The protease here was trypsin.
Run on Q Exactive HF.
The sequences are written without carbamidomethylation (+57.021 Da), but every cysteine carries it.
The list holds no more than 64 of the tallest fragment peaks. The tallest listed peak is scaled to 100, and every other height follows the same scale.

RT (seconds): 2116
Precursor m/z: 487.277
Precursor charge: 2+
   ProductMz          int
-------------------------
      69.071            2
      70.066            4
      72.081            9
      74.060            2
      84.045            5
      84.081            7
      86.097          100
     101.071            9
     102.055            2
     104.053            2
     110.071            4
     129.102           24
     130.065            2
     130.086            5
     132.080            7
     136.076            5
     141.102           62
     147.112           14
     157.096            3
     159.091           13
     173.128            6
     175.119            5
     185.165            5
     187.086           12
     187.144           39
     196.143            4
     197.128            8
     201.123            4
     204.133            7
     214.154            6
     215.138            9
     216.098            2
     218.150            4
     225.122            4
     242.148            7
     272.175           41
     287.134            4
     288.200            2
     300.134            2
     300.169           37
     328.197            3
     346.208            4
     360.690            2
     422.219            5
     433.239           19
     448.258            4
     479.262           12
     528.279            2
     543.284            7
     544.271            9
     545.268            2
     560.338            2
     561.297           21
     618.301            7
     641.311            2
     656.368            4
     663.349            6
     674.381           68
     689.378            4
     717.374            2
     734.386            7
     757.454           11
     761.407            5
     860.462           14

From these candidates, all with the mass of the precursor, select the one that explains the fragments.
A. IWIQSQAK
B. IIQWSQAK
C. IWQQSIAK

A

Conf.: 99%
What each peak is:
  86.097 imm L/I
  674.381 y6
  272.175 a2
  300.169 b2
  129.102 y1-18
  561.297 y5
  433.239 y4
  860.462 y7
  147.112 y1
  159.091 imm W
  544.271 y5-17
  101.071 imm Q
  543.284 y5-18
  84.081 imm K-17
  422.219 y7-17^2
  84.045 imm Q-17
  130.086 y1-17
  346.208 y3
  218.150 y2
  201.123 y2-17
  287.134 int. SQA
  656.368 y6-18
  328.197 y3-18
  216.098 int. QS
Probable co-eluting peptide: QLASQMLGK [z=2] - y2 204.133, b2 242.148, y4 448.258, b5 528.279, y6 663.349, y7 734.386